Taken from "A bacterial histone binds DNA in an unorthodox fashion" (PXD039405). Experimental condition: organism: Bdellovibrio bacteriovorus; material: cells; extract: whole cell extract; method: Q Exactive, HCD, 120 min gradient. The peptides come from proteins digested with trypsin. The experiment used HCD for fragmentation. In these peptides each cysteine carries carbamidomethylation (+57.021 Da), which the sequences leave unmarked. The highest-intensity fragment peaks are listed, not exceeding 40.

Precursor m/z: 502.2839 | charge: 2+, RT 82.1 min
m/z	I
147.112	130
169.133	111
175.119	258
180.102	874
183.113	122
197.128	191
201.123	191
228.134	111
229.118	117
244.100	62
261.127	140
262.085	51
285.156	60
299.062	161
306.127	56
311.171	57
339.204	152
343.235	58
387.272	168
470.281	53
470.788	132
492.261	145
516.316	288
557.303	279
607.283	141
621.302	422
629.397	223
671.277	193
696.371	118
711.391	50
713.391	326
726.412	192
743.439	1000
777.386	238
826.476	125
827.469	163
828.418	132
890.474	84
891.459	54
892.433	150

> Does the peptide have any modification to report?
Yes, the peptide has oxidation on M2.

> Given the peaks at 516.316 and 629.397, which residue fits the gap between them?
The residue mass of leucine or isoleucine (L/I) is 113.084, which matches the gap of 113.081.

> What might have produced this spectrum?
LM(+15.99)NLELVR (prob. 99%)

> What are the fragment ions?
175.119: y1
197.128: b2-CH4SO
261.127: b2
311.171: b3-CH4SO
387.272: y3
516.316: y4
629.397: y5
726.412: y6-NH3
743.439: y6
826.476: y7-CH4SO
890.474: y7

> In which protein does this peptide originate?
Nicotinate-nucleotide adenylyltransferase (AZI87_00495, A0A161PSU5, Bdellovibrio bacteriovorus), residues 213 to 220; number of other genes with the same peptide: 3.